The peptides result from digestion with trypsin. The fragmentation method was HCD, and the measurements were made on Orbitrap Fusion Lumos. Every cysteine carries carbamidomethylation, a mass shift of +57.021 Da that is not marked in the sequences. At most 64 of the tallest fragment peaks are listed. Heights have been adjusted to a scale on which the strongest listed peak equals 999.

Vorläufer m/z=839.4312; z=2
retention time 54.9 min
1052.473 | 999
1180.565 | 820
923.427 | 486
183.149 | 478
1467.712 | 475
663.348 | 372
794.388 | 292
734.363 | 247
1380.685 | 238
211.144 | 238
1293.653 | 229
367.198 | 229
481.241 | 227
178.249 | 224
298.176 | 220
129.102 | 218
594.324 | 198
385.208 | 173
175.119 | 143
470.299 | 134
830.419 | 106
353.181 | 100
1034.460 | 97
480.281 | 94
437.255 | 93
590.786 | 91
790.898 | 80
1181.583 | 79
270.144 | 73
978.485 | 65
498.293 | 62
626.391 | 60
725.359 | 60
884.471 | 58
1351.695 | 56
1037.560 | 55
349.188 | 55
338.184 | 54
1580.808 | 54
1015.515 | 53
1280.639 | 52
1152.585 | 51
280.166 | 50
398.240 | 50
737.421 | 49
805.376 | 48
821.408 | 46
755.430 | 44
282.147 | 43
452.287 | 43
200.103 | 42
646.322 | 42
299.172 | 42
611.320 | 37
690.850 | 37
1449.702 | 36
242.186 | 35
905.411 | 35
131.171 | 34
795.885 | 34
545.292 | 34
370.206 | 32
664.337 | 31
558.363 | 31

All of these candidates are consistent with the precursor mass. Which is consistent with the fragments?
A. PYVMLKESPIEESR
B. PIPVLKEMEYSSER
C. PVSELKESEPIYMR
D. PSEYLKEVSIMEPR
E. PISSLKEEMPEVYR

PISSLKEEMPEVYR (E).

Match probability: 0.99
Annotation: y1 = 175.119, a2 = 183.149, b2 = 211.144, int LK = 242.186, b3-H2O = 280.166, b3 = 298.176, y2 = 338.184, b4-H2O = 367.198, b4 = 385.208, y3 = 437.255, a5 = 470.299, b5-H2O = 480.281, b5 = 498.293, y9²⁺ = 590.786, b6 = 626.391, y5-NH3 = 646.322, y5 = 663.348, y11²⁺ = 690.850, y12-H2O²⁺ = 725.359, y12²⁺ = 734.363, b7-H2O = 737.421, b7 = 755.430, y13²⁺ = 790.898, y6 = 794.388, prec-H2O²⁺ = 830.419, b8 = 884.471, y7-H2O = 905.411, y7 = 923.427, b9 = 1015.515, y8-H2O = 1034.460, y8 = 1052.473, y9 = 1180.565, y10 = 1293.653, y11 = 1380.685, y12-H2O = 1449.702, y12 = 1467.712, y13 = 1580.808